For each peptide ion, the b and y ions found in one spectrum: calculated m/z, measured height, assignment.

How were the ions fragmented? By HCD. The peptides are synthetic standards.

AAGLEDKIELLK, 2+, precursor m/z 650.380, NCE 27
> 143.0815 Th / 11.9 <b2>
> 147.1128 Th / 38.2 <y1>
> 200.1030 Th / 21.6 <b3>
> 260.1969 Th / 22.6 <y2>
> 313.1870 Th / 14.3 <b4>
> 373.2809 Th / 15.4 <y3>
> 429.7684 Th / 0.9 <y7^2+>
> 442.2296 Th / 6.9 <b5>
> 464.2427 Th / 4.1 <b9^2+>
> 494.2897 Th / 5.2 <y8^2+>
> 502.3235 Th / 9.6 <y4>
> 520.7848 Th / 6.6 <b10^2+>
> 550.8317 Th / 16.7 <y9^2+>
> 557.2566 Th / 7.4 <b6>
> 577.3268 Th / 1.3 <b11^2+>
> 579.3425 Th / 100.0 <y10^2+>
> 614.8610 Th / 40.7 <y11^2+>
> 685.3515 Th / 5.5 <b7>
> 743.5026 Th / 14.1 <y6>
> 798.4356 Th / 7.7 <b8>
> 858.5295 Th / 20.9 <y7>
> 927.4782 Th / 17.9 <b9>
> 987.5721 Th / 36.4 <y8>
> 1040.5623 Th / 26.3 <b10>
> 1100.6561 Th / 2.7 <y9>
> 1153.6464 Th / 21.2 <b11>
> 1157.6776 Th / 12.4 <y10>

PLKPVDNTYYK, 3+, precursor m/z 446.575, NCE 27
> 147.1128 Th / 100.0 <y1>
> 310.1761 Th / 38.0 <y2>
> 325.6972 Th / 31.2 <b6^2+>
> 344.6687 Th / 18.5 <y5^2+>
> 382.7187 Th / 17.9 <b7^2+>
> 473.2395 Th / 29.4 <y3>
> 500.2427 Th / 39.4 <y8^2+>
> 564.2902 Th / 65.3 <y9^2+>
> 574.2871 Th / 53.4 <y4>
> 620.8323 Th / 34.7 <y10^2+>
> 688.3301 Th / 42.6 <y5>
> 803.3570 Th / 50.5 <y6>
> 865.4778 Th / 25.6 <b8>
> 999.4782 Th / 90.6 <y8>

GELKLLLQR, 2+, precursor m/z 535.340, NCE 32
> 175.1190 Th / 9.5 <y1>
> 187.0713 Th / 17.7 <b2>
> 300.1554 Th / 5.8 <b3>
> 303.1775 Th / 6.5 <y2>
> 385.7660 Th / 22.9 <y6^2+>
> 416.2616 Th / 20.4 <y3>
> 428.2504 Th / 3.1 <b4>
> 442.3080 Th / 25.2 <y7^2+>
> 506.8293 Th / 1.4 <y8^2+>
> 529.3456 Th / 53.1 <y4>
> 541.3344 Th / 12.7 <b5>
> 642.4297 Th / 100.0 <y5>
> 654.4185 Th / 4.9 <b6>
> 767.5026 Th / 2.2 <b7>
> 770.5247 Th / 34.6 <y6>
> 883.6088 Th / 10.7 <y7>
> 895.5612 Th / 1.0 <b8>

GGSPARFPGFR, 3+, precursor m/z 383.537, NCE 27
> 115.0502 Th / 2.7 <b2>
> 175.1190 Th / 3.4 <y1>
> 202.0822 Th / 4.3 <b3>
> 238.6344 Th / 3.4 <y4^2+>
> 312.1686 Th / 0.4 <y5^2+>
> 322.1874 Th / 1.4 <y2>
> 337.1745 Th / 0.2 <b7^2+>
> 379.2088 Th / 5.8 <y3>
> 390.2192 Th / 3.9 <y6^2+>
> 425.7378 Th / 35.1 <y7^2+>
> 474.2641 Th / 100.0 <y8^2+>
> 476.2616 Th / 8.4 <y4>
> 517.7802 Th / 12.4 <y9^2+>
> 526.2732 Th / 0.6 <b6>
> 546.2909 Th / 1.2 <y10^2+>
> 623.3300 Th / 2.6 <y5>
> 673.3416 Th / 0.3 <b7>

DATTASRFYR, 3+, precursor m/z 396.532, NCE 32
> 175.1190 Th / 81.0 <y1>
> 187.0713 Th / 20.6 <b2>
> 338.1823 Th / 6.9 <y2>
> 364.6956 Th / 12.7 <y5^2+>
> 400.2141 Th / 52.6 <y6^2+>
> 450.7379 Th / 65.5 <y7^2+>
> 485.2507 Th / 16.9 <y3>
> 501.2618 Th / 100.0 <y8^2+>
> 536.7803 Th / 9.4 <y9^2+>
> 799.4210 Th / 4.3 <y6>

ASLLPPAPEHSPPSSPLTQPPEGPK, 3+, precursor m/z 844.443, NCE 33
> 147.1128 Th / 13.3 <y1>
> 159.0764 Th / 5.5 <b2>
> 244.1656 Th / 32.1 <y2>
> 272.1605 Th / 26.7 <b3>
> 301.1870 Th / 16.9 <y3>
> 385.2445 Th / 7.2 <b4>
> 482.2973 Th / 9.7 <b5>
> 527.2824 Th / 14.4 <y5>
> 532.2928 Th / 7.9 <y10^2+>
> 624.3351 Th / 100.0 <y6>
> 716.3776 Th / 28.9 <y14^2+>
> 752.3937 Th / 3.8 <y7>
> 828.4230 Th / 3.7 <y16^2+>
> 853.4414 Th / 15.3 <y8>
> 941.4707 Th / 13.0 <y18^2+>
> 966.5255 Th / 6.6 <y9>
> 1025.5156 Th / 15.0 <y20^2+>
> 1063.5782 Th / 15.5 <y10>
> 1074.0420 Th / 52.0 <y21^2+>
> 1100.5735 Th / 5.2 <b11>
> 1237.6423 Th / 4.3 <y12>
> 1334.6951 Th / 6.6 <y13>
> 1431.7478 Th / 21.8 <y14>
> 1518.7799 Th / 6.7 <y15>

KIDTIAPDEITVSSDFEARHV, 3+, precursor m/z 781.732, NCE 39
> 118.0863 Th / 8.2 <y1>
> 242.1863 Th / 5.1 <b2>
> 255.1452 Th / 47.0 <y2>
> 357.2133 Th / 13.9 <b3>
> 379.7008 Th / 6.9 <y6^2+>
> 411.2463 Th / 12.5 <y3>
> 437.2143 Th / 3.9 <y7^2+>
> 458.2609 Th / 8.6 <b4>
> 482.2834 Th / 63.4 <y4>
> 524.2463 Th / 6.1 <y9^2+>
> 571.3450 Th / 25.8 <b5>
> 599.3217 Th / 5.5 <b11^2+>
> 611.3260 Th / 25.0 <y5>
> 642.3821 Th / 64.5 <b6>
> 758.3944 Th / 80.7 <y6>
> 854.4618 Th / 28.2 <b8>
> 873.4213 Th / 30.8 <y7>
> 960.4534 Th / 49.7 <y8>
> 983.5044 Th / 55.0 <b9>
> 1047.4854 Th / 100.0 <y9>
> 1096.5885 Th / 5.9 <b10>
> 1146.5538 Th / 33.2 <y10>
> 1247.6014 Th / 34.6 <y11>

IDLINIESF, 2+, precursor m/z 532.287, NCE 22
> 166.0863 Th / 100.0 <y1>
> 253.1183 Th / 32.0 <y2>
> 342.2024 Th / 12.5 <b3>
> 382.1609 Th / 9.4 <y3>
> 455.2864 Th / 6.8 <b4>
> 495.2449 Th / 4.6 <y4>
> 569.3293 Th / 12.7 <b5>
> 609.2878 Th / 5.4 <y5>
> 682.4134 Th / 13.8 <b6>
> 811.4560 Th / 7.3 <b7>